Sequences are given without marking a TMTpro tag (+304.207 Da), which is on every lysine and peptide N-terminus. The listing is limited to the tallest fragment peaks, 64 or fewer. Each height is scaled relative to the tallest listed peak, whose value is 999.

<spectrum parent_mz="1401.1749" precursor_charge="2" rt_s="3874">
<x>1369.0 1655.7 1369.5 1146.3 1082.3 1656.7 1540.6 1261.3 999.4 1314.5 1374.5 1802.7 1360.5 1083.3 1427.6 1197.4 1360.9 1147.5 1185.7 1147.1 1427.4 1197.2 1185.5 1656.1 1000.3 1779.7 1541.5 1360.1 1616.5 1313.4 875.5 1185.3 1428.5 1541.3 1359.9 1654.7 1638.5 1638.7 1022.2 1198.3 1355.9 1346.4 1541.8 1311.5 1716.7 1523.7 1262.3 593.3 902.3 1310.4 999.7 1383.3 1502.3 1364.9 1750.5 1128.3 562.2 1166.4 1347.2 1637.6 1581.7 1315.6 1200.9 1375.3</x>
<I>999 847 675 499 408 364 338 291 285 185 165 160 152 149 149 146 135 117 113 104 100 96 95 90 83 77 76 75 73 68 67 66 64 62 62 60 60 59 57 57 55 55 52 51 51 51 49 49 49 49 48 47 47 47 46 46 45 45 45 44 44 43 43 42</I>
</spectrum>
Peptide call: EQQNAFYEILN[Deamidated]M[Oxidation]PNLNEEQR
Confidence in the match: confident
Alternative assignments: none found
Modified residues: deamidation on N11 and oxidation on M12
Chemical formula: C114[13C]7H186N30[15N]2O42S
Precursor mass error: +1.9 ppm
Backbone bonds with an ion: 9 of 19
Protein's organism: Staphylococcus aureus
Measured neutral mass: 2800.335 Da
Order taken from the database: E1-Q2, Q3-F6, N14-R20
Peak identities:
562.2,b2
902.3,y7
999.4,y8
1022.2,b6
1128.3,y9-H2O
1146.3,y9
1147.1,y9 13C
1185.7,b7
1261.3,y10
1262.3,y10 13C
1314.5,b8
1315.6,b8 13C
1374.5,y11
1375.3,y11 13C
1427.6,b9
1428.5,b9 13C
1523.7,b10-NH3
1540.6,b10
1616.5,y13
1637.6,b11-H2O
1638.5,b11-NH3
1655.7,b11
1779.7,y14
1802.7,b12

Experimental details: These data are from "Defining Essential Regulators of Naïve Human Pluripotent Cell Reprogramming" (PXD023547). The material is from Homo sapiens. The study identifies regulators of human primed-to-naïve pluripotent stem cell reprogramming using a genome-wide CRISPR screen. The mass spectrometry part uses qPLEX-RIME to compare chromatin-bound interactors of the PRC1.3 subunit PCGF3 in primed cells, primed cells after 48 hours in 5i/L/A reprogramming medium, naïve cells and primed cells lacking PCGF3/5, multiplexed with TMT 16-plex. Conditions of this sample: material: pluripotent stem cell chromatin; extract: anti-PCGF3+5 chromatin immunoprecipitation (RIME). Digestion was done with trypsin. Fragmentation was carried out by CID, with Orbitrap Fusion Lumos as the instrument. MS2 resolution: low (0.5 m/z tolerance).